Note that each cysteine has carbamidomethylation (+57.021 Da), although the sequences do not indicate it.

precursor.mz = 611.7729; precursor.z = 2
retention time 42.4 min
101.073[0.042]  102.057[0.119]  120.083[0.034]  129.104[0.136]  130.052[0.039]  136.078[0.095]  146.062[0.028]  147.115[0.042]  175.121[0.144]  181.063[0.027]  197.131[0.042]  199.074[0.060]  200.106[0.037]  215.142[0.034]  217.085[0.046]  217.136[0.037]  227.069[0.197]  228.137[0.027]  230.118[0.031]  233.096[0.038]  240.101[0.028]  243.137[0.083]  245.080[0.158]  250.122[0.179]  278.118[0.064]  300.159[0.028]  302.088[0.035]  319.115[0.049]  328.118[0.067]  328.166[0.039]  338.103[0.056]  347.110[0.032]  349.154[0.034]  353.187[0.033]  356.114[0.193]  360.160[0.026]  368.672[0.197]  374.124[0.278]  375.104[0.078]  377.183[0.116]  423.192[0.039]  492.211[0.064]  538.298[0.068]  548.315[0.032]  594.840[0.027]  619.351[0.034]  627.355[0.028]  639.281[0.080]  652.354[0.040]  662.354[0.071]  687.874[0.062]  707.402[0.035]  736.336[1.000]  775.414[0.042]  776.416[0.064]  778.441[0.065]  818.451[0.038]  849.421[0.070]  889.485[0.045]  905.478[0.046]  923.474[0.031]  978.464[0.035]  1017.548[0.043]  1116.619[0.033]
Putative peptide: EDELPFDSDR, probability 0.99
Formula: C51H75N13O22 | Theoretical neutral mass: 1221.5150 Da | Matched intensity: 56% | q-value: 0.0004 | Precursor neutral mass: 1221.531 Da | Residues whose order the peaks leave open: E1-D2, S8-D9
Annotation: y6+ 736.336 | b3+ 374.124 | b2-H2O+ 227.069 | y6++ 368.672 | b3-H2O+ 356.114 | b2+ 245.080 | y1+ 175.121 | a1+ 102.057 | y3+ 377.183 | EL internal 243.137 | y5+ 639.281 | y7+ 849.421 | y4+ 492.211 | a2+ 217.085 | y8+ 978.464 | Imm-F 120.083 | EL-CO internal 215.142 | y6-NH3++ 360.160
Further peaks fit a co-eluting peptide: NYAQQLVQAAQAGKTDK (3+), giving y1+ 147.115 | b2+ 278.118 | b3+ 349.154 | y5+ 548.315 | y6+ 619.351 | y8+ 818.451 | y9+ 889.485 | y10+ 1017.548 | y11+ 1116.619

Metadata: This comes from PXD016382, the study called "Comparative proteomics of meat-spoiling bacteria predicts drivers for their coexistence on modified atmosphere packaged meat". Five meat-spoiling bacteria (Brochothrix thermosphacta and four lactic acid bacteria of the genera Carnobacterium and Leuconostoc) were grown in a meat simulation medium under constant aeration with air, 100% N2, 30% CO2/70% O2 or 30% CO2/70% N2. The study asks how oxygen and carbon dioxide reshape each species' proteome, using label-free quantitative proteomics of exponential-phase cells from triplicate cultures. Sample details: material: bacterial cells; medium: meat simulation medium; time: exponential growth phase. Proteins were proteolysed with trypsin. Fragment spectra were generated by HCD and measured on Q Exactive HF-X.